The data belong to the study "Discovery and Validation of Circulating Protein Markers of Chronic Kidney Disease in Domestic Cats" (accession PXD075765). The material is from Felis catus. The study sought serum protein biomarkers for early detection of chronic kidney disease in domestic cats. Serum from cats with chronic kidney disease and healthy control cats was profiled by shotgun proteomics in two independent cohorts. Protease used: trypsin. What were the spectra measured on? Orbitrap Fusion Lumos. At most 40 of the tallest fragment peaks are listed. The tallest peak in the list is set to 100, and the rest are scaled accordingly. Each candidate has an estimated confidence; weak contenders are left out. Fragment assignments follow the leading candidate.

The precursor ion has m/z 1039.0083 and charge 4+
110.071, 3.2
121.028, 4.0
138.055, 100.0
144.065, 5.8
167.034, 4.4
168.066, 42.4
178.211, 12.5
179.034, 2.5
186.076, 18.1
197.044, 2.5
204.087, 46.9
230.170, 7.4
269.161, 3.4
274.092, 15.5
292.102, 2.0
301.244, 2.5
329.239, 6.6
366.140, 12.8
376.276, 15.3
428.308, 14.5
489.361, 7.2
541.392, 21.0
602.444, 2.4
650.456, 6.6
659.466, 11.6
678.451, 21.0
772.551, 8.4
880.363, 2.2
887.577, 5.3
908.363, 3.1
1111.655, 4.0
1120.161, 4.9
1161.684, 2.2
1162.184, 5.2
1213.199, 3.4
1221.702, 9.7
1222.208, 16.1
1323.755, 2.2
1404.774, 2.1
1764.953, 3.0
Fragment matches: 138.055 is HexNAc fragment, 204.087 is HexNAc, 168.066 is HexNAc-2H2O, 541.392 is b3, 678.451 is b4, 186.076 is HexNAc-H2O, 1222.208 is Y1++ iso1, 274.092 is NeuAc-H2O, 376.276 is y1, 428.308 is b2, 366.140 is HexHexNAc, 659.466 is y4, 1221.702 is Y1++, 772.551 is y5, 230.170 is cleaved tag, 489.361 is y2, 329.239 is b1, 650.456 is a4, 144.065 is HexNAc fragment, 887.577 is y6, 1120.161 is Y0++, 110.071 is imm. H, 301.244 is a1, 602.444 is y3, 292.102 is NeuAc
Proposed peptide: [+229.1629]-VVLHPN[+1913.6770]YSNVDIGLIK[+229.1629]
Posterior probability: 0.90
Modifications: a TMT 6/10/11-plex tag on the N-terminus, an N-glycan of composition HexNAc4Hex5NeuAc1 on N6 and a TMT 6/10/11-plex tag on K16; Formula: C171[13C]8H292N28[15N]2O80; Precursor mass error: +3.1 ppm; Share of listed intensity explained: 88%; Bond coverage: 10 of 15; Observed mass: 4152.004 Da; Residues the ladder does not order: P5-V10